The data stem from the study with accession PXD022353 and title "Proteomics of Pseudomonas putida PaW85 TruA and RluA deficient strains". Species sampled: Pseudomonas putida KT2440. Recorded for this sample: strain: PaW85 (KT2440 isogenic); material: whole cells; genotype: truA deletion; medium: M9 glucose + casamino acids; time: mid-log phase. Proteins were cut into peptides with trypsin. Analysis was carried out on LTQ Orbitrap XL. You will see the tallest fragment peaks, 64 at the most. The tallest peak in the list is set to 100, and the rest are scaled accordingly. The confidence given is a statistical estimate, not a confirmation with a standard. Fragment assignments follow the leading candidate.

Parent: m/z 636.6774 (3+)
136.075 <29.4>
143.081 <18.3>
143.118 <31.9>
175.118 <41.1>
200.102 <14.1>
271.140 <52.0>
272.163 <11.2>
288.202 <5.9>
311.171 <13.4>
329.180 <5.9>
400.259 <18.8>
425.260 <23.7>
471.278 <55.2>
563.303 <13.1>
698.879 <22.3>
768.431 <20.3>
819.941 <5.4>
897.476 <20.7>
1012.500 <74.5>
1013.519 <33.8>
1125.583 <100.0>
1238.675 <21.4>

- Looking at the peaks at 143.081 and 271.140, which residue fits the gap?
  The observed gap, 128.059, agrees with the residue mass of glutamine (Q), 128.059.

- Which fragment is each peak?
  175.118 y1 +R | 288.202 y2 +L | 425.260 y3 +H | 768.431 y6 +TEL | 897.476 y7 +E | 1012.500 y8 +D | 1125.583 y9 +L | 563.303 y9(2+) | 1238.675 y10 +I | 698.879 y12(2+) +SA | 143.081 b2 +AA | 271.140 b3 +Q | 200.102 internal AQ | 329.180 internal AGLS

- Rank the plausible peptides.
  - AAQAGLSAILDETELHLR (99%)

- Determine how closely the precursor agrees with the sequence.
  Using the theoretical m/z of 636.6777, one obtains an error of -0.5 ppm.

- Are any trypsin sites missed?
  None were missed.